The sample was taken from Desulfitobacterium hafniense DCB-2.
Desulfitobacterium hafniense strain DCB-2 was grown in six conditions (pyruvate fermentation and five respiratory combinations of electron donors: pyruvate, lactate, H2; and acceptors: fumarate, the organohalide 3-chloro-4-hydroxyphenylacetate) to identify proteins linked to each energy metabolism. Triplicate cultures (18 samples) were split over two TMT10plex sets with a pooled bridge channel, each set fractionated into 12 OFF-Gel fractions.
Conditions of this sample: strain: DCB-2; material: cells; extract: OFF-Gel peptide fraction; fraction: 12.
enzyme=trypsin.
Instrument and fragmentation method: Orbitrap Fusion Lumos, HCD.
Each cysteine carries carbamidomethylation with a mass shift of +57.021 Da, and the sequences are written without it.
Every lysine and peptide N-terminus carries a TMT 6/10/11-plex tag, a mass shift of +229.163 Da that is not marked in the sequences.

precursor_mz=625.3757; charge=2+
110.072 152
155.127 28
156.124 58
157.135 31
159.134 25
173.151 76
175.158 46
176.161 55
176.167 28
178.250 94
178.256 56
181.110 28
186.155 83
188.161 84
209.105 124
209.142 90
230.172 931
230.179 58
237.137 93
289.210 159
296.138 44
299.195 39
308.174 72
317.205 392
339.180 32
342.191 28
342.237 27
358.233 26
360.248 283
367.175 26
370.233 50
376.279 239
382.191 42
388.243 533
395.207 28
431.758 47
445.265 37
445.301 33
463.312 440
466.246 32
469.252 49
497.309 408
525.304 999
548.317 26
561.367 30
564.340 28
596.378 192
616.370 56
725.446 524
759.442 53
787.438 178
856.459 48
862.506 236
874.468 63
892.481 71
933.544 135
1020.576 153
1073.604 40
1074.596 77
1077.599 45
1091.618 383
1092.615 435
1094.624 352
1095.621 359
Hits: {"SAHVYSK": "95%"}
Elemental formula: C51[13C]8H94N12[15N]2O15 | Bonds covered: 5 of 6 | Protein match: Radical SAM domain protein (Dhaf_4919, B8G0H7) | Taxon: Desulfitobacterium hafniense | Residues whose order the peaks leave open: V4-Y5
Peaks accounted for: 110.072 (Imm-H); 181.110 (internal AH-CO); 209.105 (internal AH); 209.142 (internal HV-CO); 230.172 (cleaved tag); 237.137 (internal HV); 289.210 (a1); 308.174 (internal AHV); 317.205 (b1); 360.248 (a2); 370.233 (b2-H2O); 376.279 (y1); 388.243 (b2); 431.758 (y5²⁺); 445.301 (y2-H2O); 463.312 (y2); 497.309 (a3); 525.304 (b3); 616.370 (parent-H2O²⁺); 725.446 (y4); 759.442 (a5); 787.438 (b5); 856.459 (b6-H2O); 862.506 (y5); 874.468 (b6); 933.544 (y6)